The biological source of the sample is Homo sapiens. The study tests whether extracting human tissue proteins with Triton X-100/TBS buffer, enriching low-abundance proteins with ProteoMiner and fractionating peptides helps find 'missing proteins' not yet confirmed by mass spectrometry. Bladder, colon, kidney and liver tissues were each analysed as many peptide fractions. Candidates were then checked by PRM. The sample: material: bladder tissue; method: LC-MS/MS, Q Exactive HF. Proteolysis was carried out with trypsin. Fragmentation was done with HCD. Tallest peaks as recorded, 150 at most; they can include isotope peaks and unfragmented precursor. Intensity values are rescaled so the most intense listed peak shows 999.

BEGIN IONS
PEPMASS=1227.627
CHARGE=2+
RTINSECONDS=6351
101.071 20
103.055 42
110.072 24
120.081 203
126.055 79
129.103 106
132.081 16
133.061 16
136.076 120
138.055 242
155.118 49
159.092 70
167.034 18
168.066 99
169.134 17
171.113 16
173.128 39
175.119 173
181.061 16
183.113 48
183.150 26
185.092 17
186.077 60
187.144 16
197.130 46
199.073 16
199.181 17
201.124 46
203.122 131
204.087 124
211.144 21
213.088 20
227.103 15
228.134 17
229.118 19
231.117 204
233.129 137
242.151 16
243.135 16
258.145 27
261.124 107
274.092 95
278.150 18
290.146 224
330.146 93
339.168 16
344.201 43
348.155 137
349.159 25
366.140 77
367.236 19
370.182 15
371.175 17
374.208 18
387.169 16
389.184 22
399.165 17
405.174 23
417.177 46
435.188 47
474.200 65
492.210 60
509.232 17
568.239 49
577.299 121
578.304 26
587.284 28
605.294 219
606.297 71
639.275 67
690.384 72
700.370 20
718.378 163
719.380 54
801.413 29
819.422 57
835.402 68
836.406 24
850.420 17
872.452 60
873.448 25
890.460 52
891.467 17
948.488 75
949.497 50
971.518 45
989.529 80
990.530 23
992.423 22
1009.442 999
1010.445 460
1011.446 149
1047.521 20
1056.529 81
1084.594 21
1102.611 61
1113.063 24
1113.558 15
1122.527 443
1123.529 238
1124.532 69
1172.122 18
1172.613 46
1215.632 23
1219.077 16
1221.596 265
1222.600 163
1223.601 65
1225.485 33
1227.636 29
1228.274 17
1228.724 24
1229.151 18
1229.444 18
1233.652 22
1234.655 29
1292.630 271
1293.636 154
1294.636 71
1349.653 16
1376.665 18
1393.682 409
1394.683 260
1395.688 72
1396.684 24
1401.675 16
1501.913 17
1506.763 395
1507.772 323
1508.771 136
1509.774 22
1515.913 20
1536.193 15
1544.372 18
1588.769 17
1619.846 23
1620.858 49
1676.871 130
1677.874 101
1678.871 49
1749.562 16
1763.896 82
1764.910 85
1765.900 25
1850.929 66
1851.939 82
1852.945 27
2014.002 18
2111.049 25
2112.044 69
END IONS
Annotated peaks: 175.119 -> y1 +R, 290.146 -> y2 +D, 405.174 -> y3 +D, 568.239 -> y4 +Y, 639.275 -> y5 +A, 1009.442 -> y8 +PC[Carbamidomethyl]L, 1122.527 -> y9 +L, 1221.596 -> y10 +V, 1292.630 -> y11 +A, 1393.682 -> y12 +T, 1506.763 -> y13 +L, 1619.846 -> y14 +I, 1676.871 -> y15 +G, 1763.896 -> y16 +S, 1850.929 -> y17 +S, 2014.002 -> y18 +Y, 2111.049 -> y19 +P, 231.117 -> b2 +VM, 344.201 -> b3 +L, 835.402 -> b8, 948.488 -> b9 +I, 1233.652 -> b12 +LTA, 992.423 -> y8-NH3, 1376.665 -> y12-NH3, 203.122 -> a2, 171.113 -> GI internal, 183.150 -> LP-CO internal, 211.144 -> LP internal, 233.129 -> PY-CO internal, 258.145 -> SGI internal, 261.124 -> PY internal, 330.146 -> PYS-H2O internal, 348.155 -> PYS internal, 371.175 -> LPC[Carbamidomethyl] internal, 374.208 -> LPY internal, 435.188 -> PYSS internal, 492.210 -> PYSSG internal, 605.294 -> PYSSGI internal, 136.076 -> imm Y, 349.159 -> PYS internal M+1, 606.297 -> PYSSGI internal M+1, 836.406 -> b8 M+1, 949.497 -> b9 M+1, 1010.445 -> y8 M+1, 1011.446 -> y8 M+2, 1123.529 -> y9 M+1, 1124.532 -> y9 M+2, 1222.600 -> y10 M+1, 1223.601 -> y10 M+2, 1234.655 -> b12 M+1, 1293.636 -> y11 M+1, 1294.636 -> y11 M+2, 1394.683 -> y12 M+1, 1395.688 -> y12 M+2, 1396.684 -> y12 M+3, 1507.772 -> y13 M+1, 1508.771 -> y13 M+2, 1509.774 -> y13 M+3, 1677.874 -> y15 M+1, 1678.871 -> y15 M+2, 1764.910 -> y16 M+1, 1765.900 -> y16 M+2, 1851.939 -> y17 M+1, 1852.945 -> y17 M+2
Peptide call: VMLPYSSGILTAVLPC[Carbamidomethyl]LAYDDR (99%)
Modifications: carbamidomethylation on C16 | Share of listed intensity explained: 69% | Bonds covered: 18 of 21 | Protein match: Protein VAC14 homolog (VAC14, Q08AM6) | Location: 292-313 | Protein's organism: Homo sapiens | Neutral mass: 2453.239 Da